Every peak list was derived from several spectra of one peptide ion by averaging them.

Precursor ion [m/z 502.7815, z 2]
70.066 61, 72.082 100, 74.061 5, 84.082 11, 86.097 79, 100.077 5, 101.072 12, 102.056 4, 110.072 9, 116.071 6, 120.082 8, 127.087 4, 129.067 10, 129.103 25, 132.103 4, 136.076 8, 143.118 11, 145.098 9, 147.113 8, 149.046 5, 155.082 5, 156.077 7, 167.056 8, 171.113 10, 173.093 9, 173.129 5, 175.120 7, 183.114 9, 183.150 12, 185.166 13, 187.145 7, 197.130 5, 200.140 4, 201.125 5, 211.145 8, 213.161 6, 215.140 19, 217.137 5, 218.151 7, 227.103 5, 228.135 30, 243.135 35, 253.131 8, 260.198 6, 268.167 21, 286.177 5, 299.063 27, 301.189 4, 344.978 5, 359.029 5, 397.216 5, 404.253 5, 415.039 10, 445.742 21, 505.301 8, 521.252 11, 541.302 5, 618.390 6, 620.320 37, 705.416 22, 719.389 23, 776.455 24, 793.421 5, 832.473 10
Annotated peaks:
175.120	y1
521.252	y4
620.320	y5
719.389	y6
832.473	y7
173.093	b2
286.177	b3
155.082	b2-H2O
268.167	b3-H2O
145.098	a2
72.082	imm V
74.061	imm T
86.097	imm L/I
Best candidate: ATLVVNTMR, firm, 99%
Modifications: none
Chemical formula: C42H77N13O13S
Calculated monoisotopic mass: 1003.5485 Da
Matched intensity: 37%
Cleavages seen: 5 of 8
Organism: Escherichia coli
Stretches of unproven order: A1-T2, N6-M8

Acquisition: The sample was obtained from Escherichia coli. Precursors were fragmented using HCD.